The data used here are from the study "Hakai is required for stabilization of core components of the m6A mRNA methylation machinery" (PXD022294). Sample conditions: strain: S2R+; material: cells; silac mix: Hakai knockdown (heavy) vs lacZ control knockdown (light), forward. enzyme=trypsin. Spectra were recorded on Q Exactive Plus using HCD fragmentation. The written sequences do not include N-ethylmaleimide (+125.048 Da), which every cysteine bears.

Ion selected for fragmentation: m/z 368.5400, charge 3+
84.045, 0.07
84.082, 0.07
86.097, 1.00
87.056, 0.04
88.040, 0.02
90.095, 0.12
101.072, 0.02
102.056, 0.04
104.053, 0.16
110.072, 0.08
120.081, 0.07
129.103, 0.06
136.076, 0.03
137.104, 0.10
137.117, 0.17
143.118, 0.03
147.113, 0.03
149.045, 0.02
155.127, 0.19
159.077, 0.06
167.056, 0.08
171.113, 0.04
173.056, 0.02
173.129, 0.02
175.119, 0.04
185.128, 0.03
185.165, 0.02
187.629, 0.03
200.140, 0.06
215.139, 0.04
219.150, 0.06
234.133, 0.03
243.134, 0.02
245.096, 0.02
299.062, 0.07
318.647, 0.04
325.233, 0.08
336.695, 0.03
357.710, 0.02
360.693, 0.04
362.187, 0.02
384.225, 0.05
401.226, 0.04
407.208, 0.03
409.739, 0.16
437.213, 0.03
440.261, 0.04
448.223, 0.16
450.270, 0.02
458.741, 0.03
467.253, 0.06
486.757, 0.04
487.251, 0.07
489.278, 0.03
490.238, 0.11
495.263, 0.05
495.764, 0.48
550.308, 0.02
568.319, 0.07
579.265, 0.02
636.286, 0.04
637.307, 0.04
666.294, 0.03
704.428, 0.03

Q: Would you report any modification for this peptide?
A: Yes, the following: a heavy SILAC label on K5 and a heavy SILAC label on K10.

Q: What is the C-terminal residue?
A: Residue: lysine (K).

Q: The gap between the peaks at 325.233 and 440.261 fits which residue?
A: Gap of 115.028 observed, consistent with residue mass 115.027 for aspartate (D).

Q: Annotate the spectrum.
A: 155.127 = y1 | 325.233 = y3 | 440.261 = y4 | 568.319 = y5 | 704.428 = y6 | 409.739 = y7++ | 467.253 = y8++ | 495.764 = y9++ | 171.113 = b2 | 137.117 = y1-H2O | 550.308 = y5-H2O | 401.226 = y7-NH3++ | 458.741 = y8-NH3++ | 486.757 = y9-H2O++ | 487.251 = y9-NH3++ | 143.118 = a2 | 173.056 = int GD | 84.045 = immonium Q-NH3 | 86.097 = immonium L/I | 87.056 = immonium N | 88.040 = immonium D | 101.072 = immonium Q

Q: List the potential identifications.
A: LGDNK[+8.0142]QDGIK[+8.0142], probability 0.99

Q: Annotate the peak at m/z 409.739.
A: m/z 409.739 corresponds to y7++, i.e. the last 7 residues (NKQDGIK), charge 2+.